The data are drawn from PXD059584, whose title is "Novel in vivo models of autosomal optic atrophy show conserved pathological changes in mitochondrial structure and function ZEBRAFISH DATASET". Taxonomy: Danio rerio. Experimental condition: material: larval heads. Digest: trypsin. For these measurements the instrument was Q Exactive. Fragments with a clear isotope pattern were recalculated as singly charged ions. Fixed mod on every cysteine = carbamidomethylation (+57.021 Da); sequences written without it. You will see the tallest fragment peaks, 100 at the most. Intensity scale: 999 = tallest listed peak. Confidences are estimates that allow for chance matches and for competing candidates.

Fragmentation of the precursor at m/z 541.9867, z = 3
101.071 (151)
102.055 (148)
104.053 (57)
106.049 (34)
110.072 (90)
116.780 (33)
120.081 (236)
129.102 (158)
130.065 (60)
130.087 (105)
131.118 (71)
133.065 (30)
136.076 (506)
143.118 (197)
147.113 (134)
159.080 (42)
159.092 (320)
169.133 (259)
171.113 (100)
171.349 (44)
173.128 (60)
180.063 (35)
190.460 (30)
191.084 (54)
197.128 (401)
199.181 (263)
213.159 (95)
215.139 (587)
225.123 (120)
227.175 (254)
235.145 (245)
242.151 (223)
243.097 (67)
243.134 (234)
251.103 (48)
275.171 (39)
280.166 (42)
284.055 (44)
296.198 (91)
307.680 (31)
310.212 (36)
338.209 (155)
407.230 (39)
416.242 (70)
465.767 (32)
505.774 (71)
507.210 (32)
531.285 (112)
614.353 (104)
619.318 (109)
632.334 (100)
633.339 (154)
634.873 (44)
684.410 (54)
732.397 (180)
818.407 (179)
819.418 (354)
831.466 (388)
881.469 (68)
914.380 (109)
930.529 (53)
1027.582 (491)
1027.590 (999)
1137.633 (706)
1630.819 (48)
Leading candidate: ELLLQPVVISRNDK
P(correct): 99%
PTMs: none; Matched intensity: 43%; Bond coverage: 8 of 13; Order not fixed by the main ion series: E1-L2, L4-Q5, S10-D13
Assigned peaks: 101.07 -> imm Q, 102.06 -> a1, 129.10 -> y1-H2O, 130.09 -> y1-NH3, 147.11 -> y1, 215.14 -> a2, 225.12 -> b2-H2O, 243.13 -> b2, 296.20 -> PVV internal, 338.21 -> b3-H2O, 407.23 -> y7-H2O(2+), 416.24 -> y7(2+), 465.77 -> y8(2+), 619.32 -> y5, 634.87 -> y11(2+), 732.40 -> y6, 831.47 -> y7, 930.53 -> y8, 1027.59 -> y9, 1137.63 -> y10-H2O